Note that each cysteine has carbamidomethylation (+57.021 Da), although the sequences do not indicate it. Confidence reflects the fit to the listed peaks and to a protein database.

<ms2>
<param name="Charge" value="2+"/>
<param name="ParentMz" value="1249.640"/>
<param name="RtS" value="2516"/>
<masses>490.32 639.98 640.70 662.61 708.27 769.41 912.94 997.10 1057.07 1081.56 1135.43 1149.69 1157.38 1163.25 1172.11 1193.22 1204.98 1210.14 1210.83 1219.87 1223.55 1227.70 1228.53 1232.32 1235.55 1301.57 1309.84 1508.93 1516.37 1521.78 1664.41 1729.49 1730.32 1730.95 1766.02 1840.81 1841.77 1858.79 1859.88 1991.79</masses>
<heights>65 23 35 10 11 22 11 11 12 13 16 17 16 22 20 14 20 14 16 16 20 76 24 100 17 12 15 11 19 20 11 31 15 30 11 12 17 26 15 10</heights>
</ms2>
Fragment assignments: y3+ 490.32, b6+ 640.70, y14+ 1729.49, y15+ 1858.79, b7+ 769.41, y15-NH3+ 1841.77, y14+ isotope 1730.32, y15+ isotope 1859.88, y20++ 1193.22, b10+ 1081.56, y15-H2O+ 1840.81, y10-NH3+ 1301.57, b16+ 1766.02
Possible peptides:
* LAALRDEPSKVQTLNEQDWER: 90%
Modified residues: none | Formula: C107H172N32O37 | Calculated monoisotopic mass: 2497.2561 Da | Share of listed intensity explained: 33% | Cleavages seen: 6 of 20 | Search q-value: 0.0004

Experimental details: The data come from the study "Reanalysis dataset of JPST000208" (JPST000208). Species sampled: Homo sapiens. Experimental condition: material: cultured cells; health: colorectal cancer; mixed cell lines: SW480 (non-metastatic) and SW620 (metastatic). The proteins underwent trypsin digestion. Instrument of acquisition: LTQ Orbitrap Velos. Fragments were measured at unit resolution, so match them within 0.5 m/z.